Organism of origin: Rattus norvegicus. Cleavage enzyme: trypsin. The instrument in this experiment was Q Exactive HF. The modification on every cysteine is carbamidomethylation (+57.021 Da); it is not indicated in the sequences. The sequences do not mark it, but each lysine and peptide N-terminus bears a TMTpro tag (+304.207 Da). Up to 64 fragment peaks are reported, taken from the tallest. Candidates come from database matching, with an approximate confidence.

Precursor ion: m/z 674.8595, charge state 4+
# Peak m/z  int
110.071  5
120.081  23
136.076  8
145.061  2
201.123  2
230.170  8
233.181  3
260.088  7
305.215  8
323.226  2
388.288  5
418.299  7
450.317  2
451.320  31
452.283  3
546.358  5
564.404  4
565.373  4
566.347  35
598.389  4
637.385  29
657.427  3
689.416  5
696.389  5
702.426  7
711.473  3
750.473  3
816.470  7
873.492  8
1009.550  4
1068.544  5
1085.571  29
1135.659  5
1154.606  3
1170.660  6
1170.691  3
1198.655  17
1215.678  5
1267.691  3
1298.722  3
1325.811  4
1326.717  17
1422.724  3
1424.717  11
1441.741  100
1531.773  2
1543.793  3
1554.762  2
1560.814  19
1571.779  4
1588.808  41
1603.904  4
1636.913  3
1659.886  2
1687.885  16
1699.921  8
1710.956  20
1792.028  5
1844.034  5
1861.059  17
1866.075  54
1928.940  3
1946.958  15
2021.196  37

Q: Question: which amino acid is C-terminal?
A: K, lysine.

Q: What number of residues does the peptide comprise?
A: Its length is 19 residues.

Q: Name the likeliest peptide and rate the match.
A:
1. FLHNGPDLQDFVSGDLADK | 0.99

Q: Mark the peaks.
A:
ion	m/z
b10	1441.741
b11	1588.808
y2	566.347
y1	451.320
b7	1085.571
y3	637.385
immonium F	120.081
a11	1560.814
b9	1326.717
b8	1198.655
b12	1687.885
b15	1946.958
b10-NH3	1424.717
b5	873.492
cleaved tag	305.215
internal SGD	260.088
b4	816.470
b3	702.426
a8	1170.660
immonium H	110.071
b7-NH3	1068.544
b11-NH3	1571.779
b2	565.373
y7	1009.550
y4	750.473
b1	452.283
a9	1298.722
b15-H2O	1928.940
internal SG	145.061
a12	1659.886

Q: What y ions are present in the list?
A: y1, y2, y3, y4 and y7.